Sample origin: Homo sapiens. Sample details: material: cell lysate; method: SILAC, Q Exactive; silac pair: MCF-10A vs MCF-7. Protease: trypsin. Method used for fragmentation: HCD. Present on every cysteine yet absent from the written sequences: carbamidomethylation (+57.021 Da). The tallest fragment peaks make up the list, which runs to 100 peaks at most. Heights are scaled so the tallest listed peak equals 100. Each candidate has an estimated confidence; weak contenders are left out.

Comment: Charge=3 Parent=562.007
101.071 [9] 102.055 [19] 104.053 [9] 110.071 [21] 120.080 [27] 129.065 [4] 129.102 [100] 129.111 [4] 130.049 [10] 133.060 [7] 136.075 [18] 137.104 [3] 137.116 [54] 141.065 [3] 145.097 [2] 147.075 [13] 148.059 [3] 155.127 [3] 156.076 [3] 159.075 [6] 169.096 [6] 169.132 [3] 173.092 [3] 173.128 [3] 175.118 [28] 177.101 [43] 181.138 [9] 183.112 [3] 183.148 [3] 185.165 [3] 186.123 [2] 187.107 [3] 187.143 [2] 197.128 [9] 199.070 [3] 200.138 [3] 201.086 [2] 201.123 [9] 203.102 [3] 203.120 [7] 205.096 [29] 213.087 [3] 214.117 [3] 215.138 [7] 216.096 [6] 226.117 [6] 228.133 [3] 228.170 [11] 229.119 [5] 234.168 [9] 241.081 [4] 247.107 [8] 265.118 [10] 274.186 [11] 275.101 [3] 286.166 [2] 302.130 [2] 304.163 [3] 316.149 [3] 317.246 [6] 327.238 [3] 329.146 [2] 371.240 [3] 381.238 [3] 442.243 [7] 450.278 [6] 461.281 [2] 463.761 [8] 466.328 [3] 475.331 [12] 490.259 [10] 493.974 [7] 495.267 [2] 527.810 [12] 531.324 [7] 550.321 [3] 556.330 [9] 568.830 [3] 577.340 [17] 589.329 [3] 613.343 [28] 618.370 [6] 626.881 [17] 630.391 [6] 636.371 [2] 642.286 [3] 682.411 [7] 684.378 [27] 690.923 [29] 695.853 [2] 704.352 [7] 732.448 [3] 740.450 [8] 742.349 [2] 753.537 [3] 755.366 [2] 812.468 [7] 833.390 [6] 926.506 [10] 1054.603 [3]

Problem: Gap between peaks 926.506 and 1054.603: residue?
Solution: Observed difference: 128.097. Matching residue: lysine (K). Residue mass: 128.095.

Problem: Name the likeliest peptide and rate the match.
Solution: GFVKVVKNKAYFKR, 99%

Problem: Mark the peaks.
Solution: a_2 177.101, b_2 205.096, y_11++ 690.923, y_1 175.118, y_4 613.343, y_5 684.378, imm. F 120.080, imm. Y 136.075, y_10++ 626.881, y_9++ 577.340, y_8++ 527.810, int(VK) 228.170, y_7 926.506, precursor-NH3+++ 556.330, y_12++ 740.450, y_7++ 463.761, y_6 812.468, b_5 531.324, y_11-NH3++ 682.411, y_12+++ 493.974, y_3 450.278, y_10-NH3++ 618.370, b_6 630.391, imm. R 129.111, b_7-NH3++ 371.240, b_3 304.163, int(VKV) 327.238, int(KA) 200.138, y_9-NH3++ 568.830, y_8 1054.603